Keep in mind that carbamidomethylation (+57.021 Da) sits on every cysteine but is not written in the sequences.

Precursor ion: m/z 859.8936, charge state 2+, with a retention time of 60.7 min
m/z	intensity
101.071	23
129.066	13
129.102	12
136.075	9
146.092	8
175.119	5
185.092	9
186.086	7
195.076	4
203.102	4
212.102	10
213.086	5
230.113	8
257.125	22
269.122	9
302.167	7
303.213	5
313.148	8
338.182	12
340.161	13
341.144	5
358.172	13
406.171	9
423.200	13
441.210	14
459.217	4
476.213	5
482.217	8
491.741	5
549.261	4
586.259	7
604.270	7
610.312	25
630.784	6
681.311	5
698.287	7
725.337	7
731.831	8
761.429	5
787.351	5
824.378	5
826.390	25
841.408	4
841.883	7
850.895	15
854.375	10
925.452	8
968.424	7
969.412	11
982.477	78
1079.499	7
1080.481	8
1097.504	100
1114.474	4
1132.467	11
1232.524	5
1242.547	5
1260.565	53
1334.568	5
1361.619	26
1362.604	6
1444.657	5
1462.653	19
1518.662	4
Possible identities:
1) AGQTTYN[+0.9840]GVTDCFRK (high, 99%)
Elemental formula: C72H111N21O26S
Share of listed intensity explained: 76%
Bonds covered: 12 of 14
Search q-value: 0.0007
Taxon: Mus musculus
Observed mass: 1717.773 Da
Peaks accounted for: {"y2+": 303.213, "y4+": 610.312, "y5+": 725.337, "y6+": 826.390, "y7+": 925.452, "y8+": 982.477, "y8++": 491.741, "y9+": 1097.504, "y9++": 549.261, "y10+": 1260.565, "y10++": 630.784, "y11+": 1361.619, "y11++": 681.311, "y12+": 1462.653, "y12++": 731.831, "y14++": 824.378, "b2+": 129.066, "b3+": 257.125, "b4+": 358.172, "b5+": 459.217, "y1-H2O+": 129.102, "y9-H2O+": 1079.499, "y9-NH3+": 1080.481, "y10-H2O+": 1242.547, "y12-H2O+": 1444.657, "y13-NH3++": 787.351, "b4-H2O+": 340.161, "b4-NH3+": 341.144, "b5-H2O+": 441.210, "b6-H2O+": 604.270, "a2+": 101.071, "precursor-H2O++": 850.895, "int TT-H2O": 185.092, "int GQ": 186.086, "int TT": 203.102, "int QT-H2O": 212.102, "int QT": 230.113, "immonium Y": 136.075}

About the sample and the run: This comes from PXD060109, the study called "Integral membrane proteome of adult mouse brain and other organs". The origin of the sample is Mus musculus. Experimental condition: genotype: wild type; material: heart; extract: integral membrane fraction (carbonate-extracted); time: adult. Cleavage enzyme: trypsin.